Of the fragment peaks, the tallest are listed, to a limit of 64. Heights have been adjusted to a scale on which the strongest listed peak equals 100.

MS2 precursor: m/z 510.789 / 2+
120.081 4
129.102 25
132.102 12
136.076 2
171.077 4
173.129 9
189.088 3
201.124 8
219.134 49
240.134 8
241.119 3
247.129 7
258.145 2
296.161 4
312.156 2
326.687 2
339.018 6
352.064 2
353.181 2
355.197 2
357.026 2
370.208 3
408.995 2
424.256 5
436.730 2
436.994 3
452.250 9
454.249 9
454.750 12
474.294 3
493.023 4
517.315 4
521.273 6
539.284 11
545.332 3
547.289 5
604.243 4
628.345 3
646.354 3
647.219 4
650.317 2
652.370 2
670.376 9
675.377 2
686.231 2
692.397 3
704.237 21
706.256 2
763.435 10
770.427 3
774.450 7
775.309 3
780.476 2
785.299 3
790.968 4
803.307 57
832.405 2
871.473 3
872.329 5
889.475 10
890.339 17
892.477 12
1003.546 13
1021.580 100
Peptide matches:
1) KEAFAKVDL [0.99]
Modifications: none | Calculated mass: 1019.5651 Da | Explained intensity: 18% | Bond coverage: 8 of 8 | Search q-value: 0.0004 | Protein: Plastin-3 (PLS3, P13797) | Neutral mass: 1019.563 Da
Peak identities:
120.081 → immonium F
132.102 → y1
240.134 → b2-18
241.119 → b2-17
247.129 → y2
258.145 → b2
312.156 → b3-17
436.730 → b8-17^2
474.294 → y4
545.332 → y5
547.289 → b5
675.377 → b6
692.397 → y6
763.435 → y7
774.450 → b7
871.473 → b8-18
889.475 → b8
892.477 → y8

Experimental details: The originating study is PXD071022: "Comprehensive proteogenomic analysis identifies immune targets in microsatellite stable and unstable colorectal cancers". Organism: Homo sapiens. Sample details: material: primary tumor tissue (colon); clinical group: colorectal adenocarcinoma; extract: HLA class I peptides (W6/32 immunoprecipitation). A protease was not used on the sample before the peptides were measured. Spectra were acquired on Orbitrap Ascend.